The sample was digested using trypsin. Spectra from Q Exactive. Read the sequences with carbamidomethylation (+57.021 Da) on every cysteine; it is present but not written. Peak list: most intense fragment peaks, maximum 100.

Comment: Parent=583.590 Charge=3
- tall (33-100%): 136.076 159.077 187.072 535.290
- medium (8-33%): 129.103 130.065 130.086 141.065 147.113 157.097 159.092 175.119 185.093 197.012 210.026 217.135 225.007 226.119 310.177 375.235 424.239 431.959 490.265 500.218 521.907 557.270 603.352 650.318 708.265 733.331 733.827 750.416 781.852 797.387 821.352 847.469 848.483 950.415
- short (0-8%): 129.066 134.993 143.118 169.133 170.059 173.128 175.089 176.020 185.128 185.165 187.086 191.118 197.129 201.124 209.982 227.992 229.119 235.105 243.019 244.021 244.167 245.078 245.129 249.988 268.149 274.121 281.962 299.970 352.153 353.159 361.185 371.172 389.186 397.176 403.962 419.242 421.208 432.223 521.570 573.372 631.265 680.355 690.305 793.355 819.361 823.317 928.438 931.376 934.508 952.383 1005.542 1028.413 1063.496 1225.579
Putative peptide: DAPSWEIMFDPQYK with a sodium ion in place of a proton (+21.982 Da) (unlocalised)
Certainty: highly likely, 90%
Observed mass: 1747.748 Da
What each peak is: 129.103 y1-H2O | 130.086 y1-NH3 | 136.076 immonium Y | 147.113 y1 | 157.097 int PS-CO | 159.077 a2 | 159.092 immonium W | 185.093 int PS | 187.072 b2 | 226.119 int PQ | 268.149 y4(2+) | 274.121 int SW | 310.177 y2 | 353.159 int PSW-H2O | 371.172 int PSW | 389.186 int PQY | 421.208 y3-NH3 | 521.570 y12(3+) | 535.290 y4 | 650.318 y5 | 708.265 b6 | 733.331 y11(2+) | 733.827 y11(2+) iso1 | 781.852 y12(2+) | 793.355 a7 | 797.387 y6 | 821.352 b7 | 928.438 y7 | 952.383 b8